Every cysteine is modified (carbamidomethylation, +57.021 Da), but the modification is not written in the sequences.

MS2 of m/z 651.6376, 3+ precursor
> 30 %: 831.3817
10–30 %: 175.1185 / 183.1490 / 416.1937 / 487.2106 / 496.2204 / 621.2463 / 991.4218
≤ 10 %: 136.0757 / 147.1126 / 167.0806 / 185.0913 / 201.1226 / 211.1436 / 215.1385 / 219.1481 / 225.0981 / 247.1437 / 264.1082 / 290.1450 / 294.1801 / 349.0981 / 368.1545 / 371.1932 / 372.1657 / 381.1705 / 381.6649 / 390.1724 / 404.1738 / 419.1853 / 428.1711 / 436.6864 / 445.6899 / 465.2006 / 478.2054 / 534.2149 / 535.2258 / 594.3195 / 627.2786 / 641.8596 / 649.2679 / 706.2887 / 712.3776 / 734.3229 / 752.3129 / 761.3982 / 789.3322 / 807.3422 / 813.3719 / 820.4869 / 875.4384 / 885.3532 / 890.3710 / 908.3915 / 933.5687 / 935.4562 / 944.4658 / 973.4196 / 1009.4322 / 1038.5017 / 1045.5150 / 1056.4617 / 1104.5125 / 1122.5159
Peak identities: 175.1185: y1 +R | 290.1450: y2 +D | 419.1853: y3 +E | 534.2149: y4 +D | 621.2463: y5 +S | 734.3229: y6 +I | 831.3817: y7 +P | 416.1937: y7++ | 944.4658: y8 +L | 1045.5150: y9 +T | 225.0981: b2 +HS | 372.1657: b3 +F | 535.2258: b4 +Y | 649.2679: b5 +N | 706.2887: b6 +G | 807.3422: b7 +T | 404.1738: b7++ | 908.3915: b8 +T | 1009.4322: b9 +T | 1122.5159: b10 +L | 813.3719: y7-H2O | 789.3322: b7-H2O | 890.3710: b8-H2O | 445.6899: b8-H2O++ | 991.4218: b9-H2O | 496.2204: b9-H2O++ | 1104.5125: b10-H2O | 183.1490: LP-CO internal | 201.1226: IS internal | 211.1436: LP internal | 215.1385: TL internal | 136.0757: imm(Y)
ID: HSFYNGTTTLPISDEDR, 99%
Modifications: none
Theoretical neutral mass: 1951.8912 Da
Backbone bonds with an ion: 15 of 16
Protein's organism: Homo sapiens
Residues whose order the peaks leave open: H1-S2

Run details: The sample was prepared from Homo sapiens. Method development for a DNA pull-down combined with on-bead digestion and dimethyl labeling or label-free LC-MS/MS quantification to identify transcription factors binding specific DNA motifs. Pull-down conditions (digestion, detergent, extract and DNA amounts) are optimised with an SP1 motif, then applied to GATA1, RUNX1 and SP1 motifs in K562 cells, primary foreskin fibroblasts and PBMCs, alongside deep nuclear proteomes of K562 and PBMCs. Sample details: strain: K562; treatment: none (nuclear proteome); extract: nuclear extract, FASP digest; method: label-free, SAX fractionation; fraction: SAX pH 5. MS2 fragmentation method: HCD.